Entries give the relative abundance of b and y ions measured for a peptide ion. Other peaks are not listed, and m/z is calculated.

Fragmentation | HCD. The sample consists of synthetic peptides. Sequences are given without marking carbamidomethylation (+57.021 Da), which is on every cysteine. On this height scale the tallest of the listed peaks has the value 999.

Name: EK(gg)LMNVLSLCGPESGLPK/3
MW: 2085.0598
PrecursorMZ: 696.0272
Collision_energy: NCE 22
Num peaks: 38
147.113 40 y(1)
244.166 519 y(2)
357.250 20 y(3)
364.203 140 y(7)^2+
372.188 30 b(2)
392.714 90 y(8)^2+
414.271 50 y(4)
415.215 140 b(6)^2+
471.758 120 b(7)^2+
472.729 350 y(9)^2+
485.272 20 b(3)
501.303 70 y(5)
515.273 190 b(8)^2+
529.271 190 y(10)^2+
571.816 70 b(9)^2+
572.787 160 y(11)^2+
616.312 20 b(4)
629.329 100 y(12)^2+
630.346 30 y(6)
651.831 100 b(10)^2+
678.863 20 y(13)^2+
680.342 50 b(11)^2+
727.398 340 y(7)
730.355 100 b(5)
784.420 959 y(8)
829.424 460 b(6)
836.905 20 b(14)^2+
865.416 90 b(15)^2+
921.958 150 b(16)^2+
942.508 230 b(7)
944.451 999 y(9)
1029.540 190 b(8)
1057.535 200 y(10)
1142.624 160 b(9)
1144.567 480 y(11)
1257.651 40 y(12)
1302.654 40 b(10)
1359.676 30 b(11)

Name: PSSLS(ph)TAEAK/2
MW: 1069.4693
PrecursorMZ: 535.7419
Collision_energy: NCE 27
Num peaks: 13
147.113 490 y(1)
185.092 909 b(2)
218.150 999 y(2)
272.124 270 b(3)
347.193 130 y(3)
385.208 130 b(4)
418.230 210 y(4)
519.277 270 y(5)
686.276 290 y(6)
724.291 90 b(7)
853.334 170 b(8)
886.392 749 y(8)
973.424 889 y(9)

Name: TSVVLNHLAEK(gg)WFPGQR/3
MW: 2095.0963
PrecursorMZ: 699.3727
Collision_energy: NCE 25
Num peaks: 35
175.119 50 y(1)
189.087 170 b(2)
229.130 30 y(4)^2+
288.155 170 b(3)
302.664 20 y(5)^2+
360.199 40 y(3)
387.224 110 b(4)
395.703 20 y(6)^2+
457.252 999 y(4)
500.308 20 b(5)
516.772 90 y(7)^2+
581.294 50 y(8)^2+
604.320 480 y(5)
616.812 50 y(9)^2+
653.859 130 b(11)^2+
673.354 30 y(10)^2+
741.884 70 y(11)^2+
746.899 110 b(12)^2+
751.410 30 b(7)
790.399 340 y(6)
798.905 180 y(12)^2+
820.433 210 b(13)^2+
855.447 420 y(13)^2+
864.494 70 b(8)
868.960 20 b(14)^2+
897.470 30 b(15)^2+
904.981 579 y(14)^2+
935.531 130 b(9)
954.516 380 y(15)^2+
998.032 60 y(16)^2+
1032.537 40 y(7)
1064.573 130 b(10)
1161.580 20 y(8)
1232.617 40 y(9)
1306.711 30 b(11)

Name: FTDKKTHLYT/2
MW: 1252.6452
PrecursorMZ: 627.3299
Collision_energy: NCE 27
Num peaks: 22
120.066 20 y(1)
249.123 80 b(2)
283.129 190 y(2)
364.150 30 b(3)
396.213 20 y(3)
429.727 40 b(7)^2+
445.758 50 y(7)^2+
486.269 420 b(8)^2+
492.245 30 b(4)
503.272 100 y(8)^2+
533.272 50 y(4)
553.796 460 y(9)^2+
567.801 999 b(9)^2+
620.340 30 b(5)
634.320 50 y(5)
721.388 30 b(6)
762.414 60 y(6)
858.447 100 b(7)
890.509 70 y(7)
971.531 200 b(8)
1005.536 100 y(8)
1106.584 10 y(9)

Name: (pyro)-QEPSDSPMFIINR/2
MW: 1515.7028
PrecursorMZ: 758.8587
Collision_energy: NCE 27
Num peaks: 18
175.119 70 y(1)
289.162 240 y(2)
338.135 30 b(3)
402.246 420 y(3)
445.749 60 y(7)^2+
489.265 80 y(8)^2+
515.330 310 y(4)
540.194 50 b(5)
627.226 340 b(6)
638.821 939 y(11)^2+
662.398 180 y(5)
793.439 60 y(6)
855.319 40 b(8)
890.492 999 y(7)
977.524 320 y(8)
1002.387 30 b(9)
1092.551 170 y(9)
1179.583 100 y(10)

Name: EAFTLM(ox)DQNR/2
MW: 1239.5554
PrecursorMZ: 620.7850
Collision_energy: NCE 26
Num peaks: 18
175.119 60 y(1)
201.087 370 b(2)
289.162 110 y(2)
340.145 30 y(5)^2+
348.155 130 b(3)
396.687 180 y(6)^2+
417.220 150 y(3)
447.211 250 y(7)^2+
449.203 100 b(4)
520.745 599 y(8)^2+
532.247 460 y(4)
556.264 40 y(9)^2+
562.287 30 b(5)
679.283 999 y(5)
709.323 20 b(6)
792.367 649 y(6)
893.415 649 y(7)
1040.483 210 y(8)

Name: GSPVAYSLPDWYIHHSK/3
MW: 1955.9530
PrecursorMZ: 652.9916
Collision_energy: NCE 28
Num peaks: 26
145.061 79 b(2)
147.113 56 y(1)
234.145 79 y(2)
242.114 56 b(3)
311.177 11 y(5)^2+
341.182 90 b(4)
371.204 123 y(3)
392.709 22 y(6)^2+
412.219 101 b(5)
485.748 135 y(7)^2+
508.263 202 y(4)
575.282 34 b(6)
591.788 707 y(9)^2+
621.347 157 y(5)
648.330 180 y(10)^2+
691.846 269 y(11)^2+
773.378 460 y(12)^2+
784.410 157 y(6)
808.896 999 y(13)^2+
858.431 247 y(14)^2+
906.957 157 y(15)^2+
970.489 135 y(7)
1085.516 67 y(8)
1182.569 572 y(9)
1295.653 34 y(10)
1382.685 34 y(11)

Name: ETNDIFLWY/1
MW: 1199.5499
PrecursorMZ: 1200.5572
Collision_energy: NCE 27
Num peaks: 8
345.140 60 b(3)
368.160 460 y(2)
460.167 619 b(4)
573.251 639 b(5)
628.313 130 y(4)
720.320 999 b(6)
833.404 689 b(7)
1019.483 420 b(8)

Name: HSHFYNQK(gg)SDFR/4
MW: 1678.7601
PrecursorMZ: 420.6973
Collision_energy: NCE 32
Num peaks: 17
175.119 130 y(1)
181.582 60 b(3)^2+
225.098 120 b(2)
255.116 60 b(4)^2+
322.187 999 y(2)
336.648 40 b(5)^2+
362.157 180 b(3)
393.670 190 b(6)^2+
437.214 200 y(3)
457.699 190 b(7)^2+
509.226 160 b(4)
524.246 480 y(4)
672.289 80 b(5)
766.384 20 y(5)
786.332 90 b(6)
894.443 10 y(6)
914.390 20 b(7)

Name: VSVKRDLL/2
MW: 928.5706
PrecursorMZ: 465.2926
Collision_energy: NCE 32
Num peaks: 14
132.102 80 y(1)
187.108 220 b(2)
245.186 30 y(2)
322.708 50 y(5)^2+
343.203 110 b(6)^2+
372.242 220 y(6)^2+
399.745 90 b(7)^2+
415.758 999 y(7)^2+
516.314 180 y(4)
644.409 549 y(5)
685.399 70 b(6)
743.477 480 y(6)
798.483 20 b(7)
830.509 689 y(7)

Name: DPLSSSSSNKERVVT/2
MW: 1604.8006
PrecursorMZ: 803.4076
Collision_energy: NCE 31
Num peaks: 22
120.066 30 y(1)
213.087 220 b(2)
326.171 190 b(3)
413.203 130 b(4)
474.303 60 y(4)
597.310 50 y(11)^2+
603.346 60 y(5)
640.826 280 y(12)^2+
644.810 100 b(12)^2+
694.344 160 b(13)^2+
697.368 120 y(13)^2+
731.441 50 y(6)
743.878 380 b(14)^2+
745.894 999 y(14)^2+
845.484 40 y(7)
932.516 80 y(8)
1019.548 130 y(9)
1106.580 180 y(10)
1193.612 290 y(11)
1280.644 380 y(12)
1387.681 40 b(13)
1393.728 40 y(13)

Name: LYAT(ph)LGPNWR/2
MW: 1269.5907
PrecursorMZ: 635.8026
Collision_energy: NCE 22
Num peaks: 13
175.119 20 y(1)
277.155 230 b(2)
348.192 90 b(3)
361.198 20 y(2)
497.729 40 y(8)^2+
529.206 40 b(4)
572.294 210 y(4)
579.261 120 y(9)^2+
629.315 999 y(5)
642.290 120 b(5)
742.399 100 y(6)
923.414 90 y(7)
994.451 300 y(8)